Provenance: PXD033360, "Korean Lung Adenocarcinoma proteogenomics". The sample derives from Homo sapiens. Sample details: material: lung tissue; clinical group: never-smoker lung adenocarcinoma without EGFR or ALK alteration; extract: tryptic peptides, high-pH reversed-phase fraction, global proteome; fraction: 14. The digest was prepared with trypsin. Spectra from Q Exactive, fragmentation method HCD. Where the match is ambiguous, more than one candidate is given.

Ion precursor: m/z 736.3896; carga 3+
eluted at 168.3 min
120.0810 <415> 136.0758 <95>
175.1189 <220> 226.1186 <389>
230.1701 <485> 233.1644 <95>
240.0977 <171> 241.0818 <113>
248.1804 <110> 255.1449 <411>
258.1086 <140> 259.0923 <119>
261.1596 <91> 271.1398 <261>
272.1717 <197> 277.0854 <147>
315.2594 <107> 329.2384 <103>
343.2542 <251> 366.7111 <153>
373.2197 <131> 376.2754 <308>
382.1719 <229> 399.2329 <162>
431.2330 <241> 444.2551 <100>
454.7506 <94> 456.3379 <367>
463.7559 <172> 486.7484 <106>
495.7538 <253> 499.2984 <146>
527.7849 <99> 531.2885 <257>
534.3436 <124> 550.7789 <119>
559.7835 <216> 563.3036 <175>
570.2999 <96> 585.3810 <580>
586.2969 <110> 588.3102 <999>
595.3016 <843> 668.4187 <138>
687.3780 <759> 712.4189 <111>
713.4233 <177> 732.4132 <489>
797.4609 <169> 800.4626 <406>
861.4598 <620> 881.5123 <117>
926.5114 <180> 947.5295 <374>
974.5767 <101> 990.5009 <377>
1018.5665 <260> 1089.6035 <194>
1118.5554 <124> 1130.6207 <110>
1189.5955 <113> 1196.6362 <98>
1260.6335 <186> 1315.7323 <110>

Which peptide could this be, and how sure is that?
[+229.1629]-LLEM[+15.9949]EEQAAFLVGSATPR
P(correct): 99%
Alternatives: none found

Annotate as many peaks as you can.
120.0810  imm(F)
175.1189  y1
230.1701  whole tag
233.1644  internal-FL-CO
240.0977  internal-EQ-H2O
241.0818  internal-EE-H2O
255.1449  y2-NH3
258.1086  internal-EQ
259.0923  internal-EE
261.1596  internal-FL
271.1398  internal-QAA
272.1717  y2
277.0854  internal-EM[+15.9949]
315.2594  a1
343.2542  b1
373.2197  y3
444.2551  y4
456.3379  b2
531.2885  y5
570.2999  y6-H2O
585.3810  b3
588.3102  y6
668.4187  b4-CH4SO
687.3780  y7
732.4132  b4
797.4609  b5-CH4SO
800.4626  y8
861.4598  b5
947.5295  y9
990.5009  b6
1018.5665  y10
1089.6035  y11
1118.5554  b7
1189.5955  b8
1196.6362  b9-CH4SO
1260.6335  b9

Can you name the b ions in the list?
b1, b2, b3, b4, b5, b6, b7, b8 and b9.

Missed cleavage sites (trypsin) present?
The peptide contains none.

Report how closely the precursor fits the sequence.
The calculated m/z comes out at 736.3908, for an error of -1.7 ppm.